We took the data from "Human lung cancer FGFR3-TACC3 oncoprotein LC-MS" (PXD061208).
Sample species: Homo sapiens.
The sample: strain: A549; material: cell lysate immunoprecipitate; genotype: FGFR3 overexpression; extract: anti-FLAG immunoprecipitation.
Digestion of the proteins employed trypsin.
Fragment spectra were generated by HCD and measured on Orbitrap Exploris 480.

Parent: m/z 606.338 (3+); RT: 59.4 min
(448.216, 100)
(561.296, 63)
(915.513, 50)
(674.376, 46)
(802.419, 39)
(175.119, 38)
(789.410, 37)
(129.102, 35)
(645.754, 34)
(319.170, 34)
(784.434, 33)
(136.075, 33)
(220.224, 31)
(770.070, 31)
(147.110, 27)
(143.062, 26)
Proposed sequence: IPSVIEYILDLLESGR
Assignment confidence: 99%
Modifications: none
Molecular formula: C83H137N19O26
Bond coverage: 8 of 15
Species: Homo sapiens
Residues whose order the peaks leave open: I1-Y7, S14-G15
Peaks accounted for:
(448.216, 100) (y4)
(561.296, 63) (y5)
(915.513, 50) (b8)
(674.376, 46) (y6)
(802.419, 39) (b7)
(175.119, 38) (y1)
(789.410, 37) (y7)
(129.102, 35) (?)
(645.754, 34) (?)
(319.170, 34) (y3)
(784.434, 33) (b7-H2O)
(136.075, 33) (imm(Y))
(220.224, 31) (?)
(770.070, 31) (?)
(147.110, 27) (?)
(143.062, 26) (?)